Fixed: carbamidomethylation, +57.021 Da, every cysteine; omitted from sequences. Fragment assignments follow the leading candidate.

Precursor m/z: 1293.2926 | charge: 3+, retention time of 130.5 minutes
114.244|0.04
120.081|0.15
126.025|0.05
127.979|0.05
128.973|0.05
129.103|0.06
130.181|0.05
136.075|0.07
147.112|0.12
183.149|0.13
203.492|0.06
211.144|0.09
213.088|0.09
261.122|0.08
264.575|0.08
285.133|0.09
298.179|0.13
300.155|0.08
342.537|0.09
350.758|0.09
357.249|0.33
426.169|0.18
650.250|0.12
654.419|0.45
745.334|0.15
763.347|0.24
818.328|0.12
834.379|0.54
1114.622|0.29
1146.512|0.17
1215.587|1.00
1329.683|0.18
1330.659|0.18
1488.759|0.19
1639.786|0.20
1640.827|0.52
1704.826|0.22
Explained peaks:
m/z 120.081: imm. F
m/z 129.103: y1-H2O+
m/z 136.075: imm. Y
m/z 147.112: y1+
m/z 183.149: internal PI-CO
m/z 211.144: internal PI
m/z 285.133: b2+
m/z 357.249: y3+
m/z 650.250: b5+
m/z 654.419: y6+
m/z 745.334: b6-H2O+
m/z 763.347: b6+
m/z 834.379: b7+
m/z 1114.622: y12+
m/z 1488.759: y15+
Peptide call: HFYDSIAPSFYFDFNQPISICDVGAGAGFPSIPLK (prob. 65%); else HFYDSIAPSFYFDFNQPLSLCDVGAGAGFPSIPLK (prob. 25%)
The sequence fits with Ile and with Leu.

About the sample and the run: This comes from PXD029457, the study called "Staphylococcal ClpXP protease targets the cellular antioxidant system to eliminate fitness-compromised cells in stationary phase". The sample comes from Staphylococcus aureus. Digestion protease: trypsin. Acquisition was done on Orbitrap Fusion Lumos.